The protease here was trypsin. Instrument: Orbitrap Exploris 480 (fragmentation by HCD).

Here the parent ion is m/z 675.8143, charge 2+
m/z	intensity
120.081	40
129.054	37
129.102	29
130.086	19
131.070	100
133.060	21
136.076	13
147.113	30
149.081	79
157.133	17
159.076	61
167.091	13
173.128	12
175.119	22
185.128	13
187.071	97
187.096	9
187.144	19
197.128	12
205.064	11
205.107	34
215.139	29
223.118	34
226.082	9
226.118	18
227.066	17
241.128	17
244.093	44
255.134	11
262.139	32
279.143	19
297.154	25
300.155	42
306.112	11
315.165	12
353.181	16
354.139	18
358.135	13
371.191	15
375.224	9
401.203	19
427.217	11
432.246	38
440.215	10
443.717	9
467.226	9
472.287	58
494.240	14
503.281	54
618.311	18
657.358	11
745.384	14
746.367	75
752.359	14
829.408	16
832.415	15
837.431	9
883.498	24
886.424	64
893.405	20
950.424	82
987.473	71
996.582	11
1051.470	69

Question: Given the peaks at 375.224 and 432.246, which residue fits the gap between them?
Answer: Observed difference: 57.022. Matching residue: glycine (G). Residue mass: 57.021.

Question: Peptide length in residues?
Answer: The peptide is 14 residues long.

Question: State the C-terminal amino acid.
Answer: Lysine, symbol K.

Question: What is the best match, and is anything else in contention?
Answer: DALTGM(+15.99)AGDAGLDK
ID confidence: 0.99
Alternative assignments: none

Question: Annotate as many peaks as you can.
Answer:
- y1-H2O, 129.102
- y1-NH3, 130.086
- y1, 147.113
- a2, 159.076
- b2, 187.071
- internal AGD, 244.093
- y2, 262.139
- b3, 300.155
- internal TGM(+15.99), 306.112
- y3, 375.224
- b4, 401.203
- y4, 432.246
- b5-H2O, 440.215
- y5, 503.281
- y6, 618.311
- y8, 746.367
- y9-CH4SO, 829.408
- y10-CH4SO, 886.424
- y9, 893.405
- y10, 950.424
- y11-CH4SO, 987.473
- y11, 1051.470

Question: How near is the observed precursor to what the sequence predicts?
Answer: That is an error of +0.6 ppm, since the calculated m/z is 675.8139.

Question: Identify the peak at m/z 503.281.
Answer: You are looking at y5 at m/z 503.281, which corresponds to the last 5 residues (AGLDK), charge 1+.

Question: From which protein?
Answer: RRM domain-containing protein (AXG93_412s1230, A0A176VMV3), residues 1083 to 1096; it is shared, with other genes numbering 1.

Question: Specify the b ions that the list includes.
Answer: b2, b3 and b4.